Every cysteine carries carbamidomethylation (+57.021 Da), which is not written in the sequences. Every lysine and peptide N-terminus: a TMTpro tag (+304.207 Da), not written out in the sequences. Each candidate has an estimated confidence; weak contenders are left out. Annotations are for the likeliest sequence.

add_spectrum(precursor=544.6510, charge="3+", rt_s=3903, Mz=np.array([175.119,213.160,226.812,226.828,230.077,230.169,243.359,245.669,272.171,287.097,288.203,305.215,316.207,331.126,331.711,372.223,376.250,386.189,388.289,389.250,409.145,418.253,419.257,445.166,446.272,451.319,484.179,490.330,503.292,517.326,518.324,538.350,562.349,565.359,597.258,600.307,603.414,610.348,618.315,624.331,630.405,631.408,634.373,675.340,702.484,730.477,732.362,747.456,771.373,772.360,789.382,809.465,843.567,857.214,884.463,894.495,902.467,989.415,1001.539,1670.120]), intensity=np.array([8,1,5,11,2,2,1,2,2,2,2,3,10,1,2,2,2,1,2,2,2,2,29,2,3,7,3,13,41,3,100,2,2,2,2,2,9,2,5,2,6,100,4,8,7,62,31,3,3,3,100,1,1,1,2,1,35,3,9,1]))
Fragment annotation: 175.119 is y1, 288.203 is y2, 389.250 is y3, 446.272 is y4, 503.292 is y5, 618.315 is y6, 675.340 is y7, 732.362 is y8, 789.382 is y9, 902.467 is y10, 1001.539 is y11, 419.257 is b1, 518.324 is b2, 631.408 is b3, 730.477 is b4, 843.567 is b5, 372.223 is y3-NH3, 600.307 is y6-H2O, 771.373 is y9-H2O, 772.360 is y9-NH3, 386.189 is y9-H2O 2+, 884.463 is y10-H2O, 490.330 is a2, 603.414 is a3, 702.484 is a4, 213.160 is int(VL), 230.077 is int(GGD), 287.097 is int(GGGD), 331.126 is int(DGGT), 305.215 is whole tag
Candidate sequences:
- NVLVIGGGDGGTIR (confidence 0.99)
Chemical formula: C64[13C]7H123N19[15N]2O22
Intensity explained: 87%
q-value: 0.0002
Protein: S-adenosylmethionine decarboxylase proenzyme (speE, Q6MHD4)
Residues: 220-233
Taxon: Bdellovibrio bacteriovorus
Stretches of unproven order: none

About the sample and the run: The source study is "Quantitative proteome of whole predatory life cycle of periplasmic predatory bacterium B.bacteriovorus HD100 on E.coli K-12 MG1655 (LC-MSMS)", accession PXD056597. The sample under study is from Bdellovibrio bacteriovorus HD100. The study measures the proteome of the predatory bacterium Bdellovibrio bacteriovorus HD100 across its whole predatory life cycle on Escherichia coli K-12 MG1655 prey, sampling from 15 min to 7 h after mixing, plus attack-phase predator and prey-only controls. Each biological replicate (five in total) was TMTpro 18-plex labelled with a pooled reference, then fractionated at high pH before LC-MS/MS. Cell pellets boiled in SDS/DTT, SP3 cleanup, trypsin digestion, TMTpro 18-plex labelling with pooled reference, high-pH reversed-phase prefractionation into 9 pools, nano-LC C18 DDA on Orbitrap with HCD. The digestion used trypsin. The spectra were recorded on Orbitrap Fusion Lumos.